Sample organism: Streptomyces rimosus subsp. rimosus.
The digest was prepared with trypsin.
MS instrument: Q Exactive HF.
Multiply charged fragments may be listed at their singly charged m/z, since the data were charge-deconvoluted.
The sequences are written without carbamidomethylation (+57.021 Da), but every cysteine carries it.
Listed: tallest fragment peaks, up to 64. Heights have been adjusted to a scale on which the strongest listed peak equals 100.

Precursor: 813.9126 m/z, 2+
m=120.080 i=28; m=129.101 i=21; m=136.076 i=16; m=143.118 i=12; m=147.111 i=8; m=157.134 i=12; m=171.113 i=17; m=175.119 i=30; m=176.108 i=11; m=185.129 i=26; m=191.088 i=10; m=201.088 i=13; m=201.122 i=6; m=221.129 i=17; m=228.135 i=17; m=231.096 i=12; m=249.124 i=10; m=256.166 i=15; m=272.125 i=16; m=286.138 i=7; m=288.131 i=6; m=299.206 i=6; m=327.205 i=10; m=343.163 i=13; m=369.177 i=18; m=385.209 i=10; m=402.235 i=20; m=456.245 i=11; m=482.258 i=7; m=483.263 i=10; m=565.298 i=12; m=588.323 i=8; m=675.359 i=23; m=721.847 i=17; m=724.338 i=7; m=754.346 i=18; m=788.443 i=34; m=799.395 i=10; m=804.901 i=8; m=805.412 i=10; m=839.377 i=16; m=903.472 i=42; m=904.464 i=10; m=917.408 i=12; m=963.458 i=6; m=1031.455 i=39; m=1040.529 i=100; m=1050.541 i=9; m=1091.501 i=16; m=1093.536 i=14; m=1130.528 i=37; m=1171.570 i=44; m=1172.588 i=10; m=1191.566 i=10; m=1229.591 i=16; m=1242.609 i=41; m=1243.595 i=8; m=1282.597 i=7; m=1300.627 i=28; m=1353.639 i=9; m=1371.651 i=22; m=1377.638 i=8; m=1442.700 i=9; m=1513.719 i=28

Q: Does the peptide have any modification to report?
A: No, none to report.

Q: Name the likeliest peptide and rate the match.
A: GIGVAVVNYGGSTGYGR - near certain

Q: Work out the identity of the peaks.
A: [(136.076, "immonium Y"), (143.118, "a2"), (171.113, "b2"), (175.119, "y1"), (228.135, "b3"), (299.206, "a4"), (327.205, "b4"), (754.346, "y8"), (804.901, "prec-H2O²⁺"), (805.412, "prec-NH3²⁺"), (917.408, "y9"), (1031.455, "y10"), (1130.528, "y11"), (1229.591, "y12"), (1300.627, "y13")]
Apparently also in the isolation window: LAAEAMHDISHYLR (2+), giving b2 185.129, b3 256.166, b4 385.209, b5 456.245, y4 588.323, y5 675.359, y6 788.443, b8 839.377, y7 903.472, y8 1040.529, y9 1171.570, y10 1242.609, y11 1371.651, y13 1513.719